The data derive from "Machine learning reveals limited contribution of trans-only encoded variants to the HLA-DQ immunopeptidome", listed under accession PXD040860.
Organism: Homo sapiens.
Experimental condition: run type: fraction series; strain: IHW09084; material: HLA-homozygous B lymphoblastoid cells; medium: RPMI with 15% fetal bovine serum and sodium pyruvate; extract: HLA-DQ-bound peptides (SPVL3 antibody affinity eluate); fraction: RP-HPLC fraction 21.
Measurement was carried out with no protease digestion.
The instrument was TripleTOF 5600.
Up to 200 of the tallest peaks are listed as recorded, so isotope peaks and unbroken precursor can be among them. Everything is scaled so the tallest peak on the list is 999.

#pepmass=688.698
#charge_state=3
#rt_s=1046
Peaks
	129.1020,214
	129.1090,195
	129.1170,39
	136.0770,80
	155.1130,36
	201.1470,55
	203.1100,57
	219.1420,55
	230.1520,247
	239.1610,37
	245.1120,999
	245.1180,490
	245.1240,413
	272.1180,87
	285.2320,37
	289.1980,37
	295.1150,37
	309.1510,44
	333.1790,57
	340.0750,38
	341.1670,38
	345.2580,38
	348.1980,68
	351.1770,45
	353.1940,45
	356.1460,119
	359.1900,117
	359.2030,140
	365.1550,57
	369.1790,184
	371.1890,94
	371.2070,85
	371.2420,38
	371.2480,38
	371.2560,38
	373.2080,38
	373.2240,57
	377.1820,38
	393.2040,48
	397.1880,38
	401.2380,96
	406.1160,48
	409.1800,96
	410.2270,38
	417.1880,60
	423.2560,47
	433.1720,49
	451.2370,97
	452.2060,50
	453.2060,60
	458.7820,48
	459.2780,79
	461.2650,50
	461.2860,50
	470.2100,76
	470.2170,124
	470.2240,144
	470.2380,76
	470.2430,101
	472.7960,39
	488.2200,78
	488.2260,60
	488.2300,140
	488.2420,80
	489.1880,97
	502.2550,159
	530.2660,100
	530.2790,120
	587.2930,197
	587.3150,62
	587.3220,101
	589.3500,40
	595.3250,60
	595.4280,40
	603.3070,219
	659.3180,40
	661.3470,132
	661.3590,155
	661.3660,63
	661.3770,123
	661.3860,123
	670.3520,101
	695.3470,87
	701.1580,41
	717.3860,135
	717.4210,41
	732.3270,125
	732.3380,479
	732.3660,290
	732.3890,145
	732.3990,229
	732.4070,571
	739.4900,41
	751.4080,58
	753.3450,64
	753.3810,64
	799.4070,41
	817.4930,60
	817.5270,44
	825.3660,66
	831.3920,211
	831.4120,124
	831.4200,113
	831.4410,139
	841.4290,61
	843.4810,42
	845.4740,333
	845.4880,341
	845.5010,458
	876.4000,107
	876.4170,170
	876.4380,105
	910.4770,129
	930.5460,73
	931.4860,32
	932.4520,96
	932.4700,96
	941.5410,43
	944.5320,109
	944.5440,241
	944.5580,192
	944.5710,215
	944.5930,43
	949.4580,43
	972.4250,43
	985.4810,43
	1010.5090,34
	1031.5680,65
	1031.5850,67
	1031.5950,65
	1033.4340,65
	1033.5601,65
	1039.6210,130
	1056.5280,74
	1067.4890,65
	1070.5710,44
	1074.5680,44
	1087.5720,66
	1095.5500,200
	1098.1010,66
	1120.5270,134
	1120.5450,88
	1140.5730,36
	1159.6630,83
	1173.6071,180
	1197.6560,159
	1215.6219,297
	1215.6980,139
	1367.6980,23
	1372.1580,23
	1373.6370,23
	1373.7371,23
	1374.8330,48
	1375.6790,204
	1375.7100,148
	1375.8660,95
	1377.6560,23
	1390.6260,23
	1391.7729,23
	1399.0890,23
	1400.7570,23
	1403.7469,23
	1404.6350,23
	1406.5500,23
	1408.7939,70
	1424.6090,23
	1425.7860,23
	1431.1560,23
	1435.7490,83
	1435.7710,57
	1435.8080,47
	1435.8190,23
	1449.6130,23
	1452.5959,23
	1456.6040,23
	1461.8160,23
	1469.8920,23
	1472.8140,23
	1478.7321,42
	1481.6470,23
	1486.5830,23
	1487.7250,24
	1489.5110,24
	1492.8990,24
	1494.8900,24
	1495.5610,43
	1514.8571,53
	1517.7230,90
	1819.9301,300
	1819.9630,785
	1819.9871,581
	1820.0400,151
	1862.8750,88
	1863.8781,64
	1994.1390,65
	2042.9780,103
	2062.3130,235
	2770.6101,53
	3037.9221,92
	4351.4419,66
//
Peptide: AQGKYIAIVSTTVETKEPE [0.99]
Calculated mass: 2063.0787 Da; Intensity explained: 25%; Protein's organism: Homo sapiens; Measured neutral mass: 2063.072 Da
Ion assignments:
m/z 245.1120: y2
m/z 502.2550: y4
m/z 603.3070: y5
m/z 732.3380: y6
m/z 831.4120: y7
m/z 932.4520: y8
m/z 1120.5450: y10
m/z 1403.7469: y13
m/z 661.3590: b6
m/z 732.4070: b7
m/z 845.4880: b8
m/z 423.2560: b8^2
m/z 944.5580: b9
m/z 1031.5850: b10
m/z 1461.8160: b14
m/z 1819.9871: b17
m/z 910.4770: b17^2
m/z 356.1460: y3-18
m/z 831.4410: y15-18^2
m/z 530.2660: b5-18
m/z 1215.6980: b12-18
m/z 817.4930: a8
m/z 359.1900: int. ETK
m/z 401.2380: int. IVST
m/z 136.0770: Imm-Y